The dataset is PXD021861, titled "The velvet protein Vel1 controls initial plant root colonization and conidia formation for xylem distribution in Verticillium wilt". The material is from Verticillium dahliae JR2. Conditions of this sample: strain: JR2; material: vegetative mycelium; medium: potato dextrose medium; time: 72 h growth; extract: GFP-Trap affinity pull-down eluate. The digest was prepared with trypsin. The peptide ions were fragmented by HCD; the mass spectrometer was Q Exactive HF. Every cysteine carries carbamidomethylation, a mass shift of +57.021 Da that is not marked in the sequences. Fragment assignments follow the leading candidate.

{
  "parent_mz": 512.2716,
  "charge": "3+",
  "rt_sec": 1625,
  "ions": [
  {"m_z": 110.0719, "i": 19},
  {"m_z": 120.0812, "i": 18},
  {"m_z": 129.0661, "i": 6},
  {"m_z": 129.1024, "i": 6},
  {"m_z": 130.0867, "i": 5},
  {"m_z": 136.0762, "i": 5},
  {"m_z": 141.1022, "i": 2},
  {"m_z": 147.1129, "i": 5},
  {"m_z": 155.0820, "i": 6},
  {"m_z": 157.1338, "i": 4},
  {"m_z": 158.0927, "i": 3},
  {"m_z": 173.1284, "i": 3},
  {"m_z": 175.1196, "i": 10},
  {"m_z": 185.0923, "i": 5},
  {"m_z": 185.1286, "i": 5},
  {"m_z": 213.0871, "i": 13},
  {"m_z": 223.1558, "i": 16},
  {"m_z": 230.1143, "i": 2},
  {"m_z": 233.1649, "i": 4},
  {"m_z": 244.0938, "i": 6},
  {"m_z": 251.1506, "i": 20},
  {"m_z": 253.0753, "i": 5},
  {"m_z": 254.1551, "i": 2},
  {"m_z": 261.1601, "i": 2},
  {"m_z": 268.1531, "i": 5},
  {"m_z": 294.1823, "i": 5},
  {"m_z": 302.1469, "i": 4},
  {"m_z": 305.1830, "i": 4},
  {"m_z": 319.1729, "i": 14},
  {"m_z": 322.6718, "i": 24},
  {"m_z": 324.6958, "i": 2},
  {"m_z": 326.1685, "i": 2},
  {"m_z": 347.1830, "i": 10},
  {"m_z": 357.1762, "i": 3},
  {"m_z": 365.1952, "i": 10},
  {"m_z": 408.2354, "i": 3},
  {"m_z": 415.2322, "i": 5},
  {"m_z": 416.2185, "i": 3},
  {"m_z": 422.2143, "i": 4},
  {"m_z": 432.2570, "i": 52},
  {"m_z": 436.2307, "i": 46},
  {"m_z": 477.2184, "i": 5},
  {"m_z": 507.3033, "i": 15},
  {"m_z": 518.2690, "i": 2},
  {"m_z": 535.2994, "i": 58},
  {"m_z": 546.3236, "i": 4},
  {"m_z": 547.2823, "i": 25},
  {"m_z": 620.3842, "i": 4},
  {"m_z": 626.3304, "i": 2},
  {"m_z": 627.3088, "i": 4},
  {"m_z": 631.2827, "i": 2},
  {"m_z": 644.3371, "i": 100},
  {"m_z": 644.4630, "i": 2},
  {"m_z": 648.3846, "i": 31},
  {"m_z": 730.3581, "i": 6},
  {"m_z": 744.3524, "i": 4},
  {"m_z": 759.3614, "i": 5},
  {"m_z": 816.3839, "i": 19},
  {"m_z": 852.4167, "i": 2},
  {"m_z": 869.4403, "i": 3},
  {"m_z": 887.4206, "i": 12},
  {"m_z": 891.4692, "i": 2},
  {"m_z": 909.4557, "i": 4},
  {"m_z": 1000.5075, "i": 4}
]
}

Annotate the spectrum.
- y1, 175.1196
- y3, 319.1729
- y4, 432.2570
- y5, 547.2823
- y6, 644.3371
- y6²⁺, 322.6718
- y7, 759.3614
- y8, 816.3839
- y9, 887.4206
- y10, 1000.5075
- b2, 251.1506
- b3, 365.1952
- b4, 436.2307
- b5, 535.2994
- b5²⁺, 268.1531
- b6, 648.3846
- b6²⁺, 324.6958
- b9, 891.4692
- y1-NH3, 158.0927
- y3-NH3, 302.1469
- y4-NH3, 415.2322
- y6-H2O, 626.3304
- y6-NH3, 627.3088
- b3-H2O, 347.1830
- b5-NH3, 518.2690
- a2, 223.1558
- a4, 408.2354
- a5, 507.3033
- a6, 620.3842
- int. AG, 129.0661
- int. LA-CO, 157.1338
- int. DP-CO, 185.0923
- int. LA, 185.1286
- int. DP, 213.0871
- int. AGD, 244.0938
- int. PDL, 326.1685
- int. LAGD, 357.1762
- immonium H, 110.0719

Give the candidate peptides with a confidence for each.
HINAVLAGDPDLGSR, probability 0.99